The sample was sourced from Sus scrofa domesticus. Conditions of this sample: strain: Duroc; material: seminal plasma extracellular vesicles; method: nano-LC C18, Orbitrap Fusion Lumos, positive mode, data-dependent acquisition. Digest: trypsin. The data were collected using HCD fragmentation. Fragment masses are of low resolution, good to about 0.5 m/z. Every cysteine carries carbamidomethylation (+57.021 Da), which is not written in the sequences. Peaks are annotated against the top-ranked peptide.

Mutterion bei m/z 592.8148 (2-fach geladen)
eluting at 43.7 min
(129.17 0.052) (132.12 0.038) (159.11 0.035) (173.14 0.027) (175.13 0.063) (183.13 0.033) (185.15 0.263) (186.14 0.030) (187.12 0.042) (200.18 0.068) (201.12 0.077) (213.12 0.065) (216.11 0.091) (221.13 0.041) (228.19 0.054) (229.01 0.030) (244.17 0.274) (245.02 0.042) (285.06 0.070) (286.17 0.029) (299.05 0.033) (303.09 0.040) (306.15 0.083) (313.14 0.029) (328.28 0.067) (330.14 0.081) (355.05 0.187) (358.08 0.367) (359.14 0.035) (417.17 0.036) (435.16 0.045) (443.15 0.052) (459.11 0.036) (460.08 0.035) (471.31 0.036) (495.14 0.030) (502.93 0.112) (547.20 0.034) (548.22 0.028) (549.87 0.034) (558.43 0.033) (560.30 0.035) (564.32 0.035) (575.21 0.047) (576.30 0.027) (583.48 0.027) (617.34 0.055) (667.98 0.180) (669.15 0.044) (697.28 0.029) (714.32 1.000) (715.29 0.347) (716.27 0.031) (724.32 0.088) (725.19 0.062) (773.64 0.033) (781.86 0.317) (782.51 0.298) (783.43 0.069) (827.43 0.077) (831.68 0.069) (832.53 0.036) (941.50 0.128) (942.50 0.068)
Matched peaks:
mz,ion
175.13,y1
303.09,y2
459.11,y4
560.30,y5
617.34,y6
714.32,y7
827.43,y8
941.50,y9
244.17,b2
358.08,b3
216.11,a2
330.14,a3
443.15,a4
159.11,imm(W)
359.14,b3 13C
715.29,y7 13C
942.50,y9 13C
Candidate peptides:
1. GWNLPGTGVQR, 99%
PTMs: none | Elemental formula: C52H81N17O15 | Theoretical neutral mass: 1183.6098 Da | Precursor error: +4.4 ppm | Intensity explained: 47% | Bonds covered: 8 of 10 | Measured neutral mass: 1183.615 Da | Order not shown by the fragments: G1-W2, G8-V9